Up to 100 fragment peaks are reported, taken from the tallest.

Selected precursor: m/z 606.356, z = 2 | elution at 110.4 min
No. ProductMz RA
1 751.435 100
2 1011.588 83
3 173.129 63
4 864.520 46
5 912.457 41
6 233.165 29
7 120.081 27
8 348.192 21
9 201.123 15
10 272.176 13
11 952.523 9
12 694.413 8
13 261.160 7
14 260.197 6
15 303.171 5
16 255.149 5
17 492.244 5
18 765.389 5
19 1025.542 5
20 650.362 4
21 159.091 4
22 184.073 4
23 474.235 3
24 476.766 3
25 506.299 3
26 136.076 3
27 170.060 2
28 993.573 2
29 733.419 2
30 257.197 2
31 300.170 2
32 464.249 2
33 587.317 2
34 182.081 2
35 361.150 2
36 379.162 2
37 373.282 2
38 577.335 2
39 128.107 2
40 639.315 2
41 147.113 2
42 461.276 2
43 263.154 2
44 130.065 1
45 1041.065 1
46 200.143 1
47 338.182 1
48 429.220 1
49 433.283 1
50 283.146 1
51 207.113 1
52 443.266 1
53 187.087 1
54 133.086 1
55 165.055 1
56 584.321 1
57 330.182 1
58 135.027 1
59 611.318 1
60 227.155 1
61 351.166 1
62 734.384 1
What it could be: {"SIFIGSSFILK": "99%"}
Modifications: none
Chemical formula: C59H94N12O15
Calculated mass: 1210.6962 Da
Intensity explained: 76%
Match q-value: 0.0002
Protein match: Magnesium transporter NIPA3 (NIPAL1, Q6NVV3)
Position in protein: 79-89
Taxon: Homo sapiens
Precursor neutral mass: 1210.697 Da
Order taken from the database: S1-I2, S6-F8
Fragment assignments: y1+ at 147.113; y2+ at 260.197; y3+ at 373.282; y6+ at 694.413; y7+ at 751.435; y8+ at 864.520; y9+ at 1011.588; y9++ at 506.299; b2+ at 201.123; b3+ at 348.192; b4+ at 461.276; b9+ at 952.523; y7-H2O+ at 733.419; y9-H2O+ at 993.573; b3-H2O+ at 330.182; b4-H2O+ at 443.266; b6-H2O+ at 587.317; a2+ at 173.129; a4+ at 433.283; IF-CO internal at 233.165; IF internal at 261.160; GSSF internal at 379.162; immonium F at 120.081
Further peaks fit a co-eluting peptide: WIFDQALRY, charge 2, m/z 606.32; its peaks: y1+ at 182.081; b2+ at 300.170; y2+ at 338.182; y5+ at 650.362; y6+ at 765.389; y7+ at 912.457; y8+ at 1025.542

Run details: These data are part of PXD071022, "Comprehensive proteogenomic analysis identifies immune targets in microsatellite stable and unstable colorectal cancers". The sample was taken from Homo sapiens. The sample: material: primary tumor tissue (colon); clinical group: colorectal adenocarcinoma; extract: HLA class I peptides (W6/32 immunoprecipitation). Keep in mind that nobody digested this sample with a protease before measuring it. Run on Orbitrap Ascend.